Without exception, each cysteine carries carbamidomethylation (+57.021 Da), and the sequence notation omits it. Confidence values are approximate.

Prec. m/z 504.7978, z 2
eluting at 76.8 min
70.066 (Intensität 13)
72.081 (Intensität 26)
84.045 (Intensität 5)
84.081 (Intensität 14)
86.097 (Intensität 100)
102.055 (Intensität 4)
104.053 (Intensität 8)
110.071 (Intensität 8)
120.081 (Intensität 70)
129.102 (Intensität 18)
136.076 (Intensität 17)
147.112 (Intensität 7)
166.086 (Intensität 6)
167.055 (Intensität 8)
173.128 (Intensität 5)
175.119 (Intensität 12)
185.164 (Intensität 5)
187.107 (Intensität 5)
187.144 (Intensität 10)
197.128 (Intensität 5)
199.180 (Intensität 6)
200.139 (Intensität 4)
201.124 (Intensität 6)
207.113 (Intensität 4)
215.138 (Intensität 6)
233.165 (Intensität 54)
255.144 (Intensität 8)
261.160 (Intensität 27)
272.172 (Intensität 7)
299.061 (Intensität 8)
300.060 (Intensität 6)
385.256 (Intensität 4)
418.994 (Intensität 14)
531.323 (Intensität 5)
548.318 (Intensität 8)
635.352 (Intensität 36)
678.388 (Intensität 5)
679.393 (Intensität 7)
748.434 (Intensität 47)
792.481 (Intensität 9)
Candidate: FLLSYLPR - 99%
Mods: none | Chemical formula: C50H77N11O11 | Calculated mass: 1007.5804 Da | Precursor error: +0.6 ppm | Bonds covered: 6 of 7
Fragment ions:
imm(P) 70.066
imm(L/I) 86.097
imm(F) 120.081
imm(Y) 136.076
int LS-CO 173.128
y1 175.119
int LS 201.124
a2 233.165
y2-NH3 255.144
b2 261.160
y2 272.172
y3 385.256
y4 548.318
y5 635.352
y6 748.434

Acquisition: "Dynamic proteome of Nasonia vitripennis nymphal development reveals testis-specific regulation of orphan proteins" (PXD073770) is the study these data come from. The biological material was derived from Nasonia vitripennis. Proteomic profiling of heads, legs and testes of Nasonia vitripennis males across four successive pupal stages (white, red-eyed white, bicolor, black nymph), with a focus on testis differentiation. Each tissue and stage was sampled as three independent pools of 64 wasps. The sample was digested using trypsin. Analysis was carried out on Q Exactive HF.